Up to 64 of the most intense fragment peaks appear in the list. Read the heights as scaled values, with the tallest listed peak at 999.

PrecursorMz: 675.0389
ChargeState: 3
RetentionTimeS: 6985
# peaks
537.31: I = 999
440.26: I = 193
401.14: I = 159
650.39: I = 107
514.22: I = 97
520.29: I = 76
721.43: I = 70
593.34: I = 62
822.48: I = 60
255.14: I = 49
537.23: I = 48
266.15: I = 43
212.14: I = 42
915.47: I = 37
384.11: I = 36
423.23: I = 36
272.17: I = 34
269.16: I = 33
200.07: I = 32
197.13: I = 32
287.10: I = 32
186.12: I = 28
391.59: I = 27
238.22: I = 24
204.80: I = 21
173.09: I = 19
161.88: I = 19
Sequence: (cam)-DNNLLGKFELTAIPPAPR [0.75] / anything else [0.25]
Measured neutral mass: 2022.095 Da
Peak assignments:
y2+: 272.17
y4+: 440.26
y5+: 537.31
y5++: 269.16
y6+: 650.39
y7+: 721.43
y8+: 822.48
b2+: 287.10
b3+: 401.14
b4+: 514.22
y2-NH3+: 255.14
y4-NH3+: 423.23
y5-NH3+: 520.29
b3-NH3+: 384.11
int. TA: 173.09
int. GK: 186.12
int. PPA: 266.15

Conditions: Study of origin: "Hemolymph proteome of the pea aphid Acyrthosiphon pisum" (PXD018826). The sample comes from Acyrthosiphon pisum. Sample conditions: strain: LL01; material: hemolymph; extract: hemolymph supernatant, 2D gel spot, trypsin digest; fraction: 2D gel spot 7. Enzyme: trypsin. The measurements were made on Q Exactive.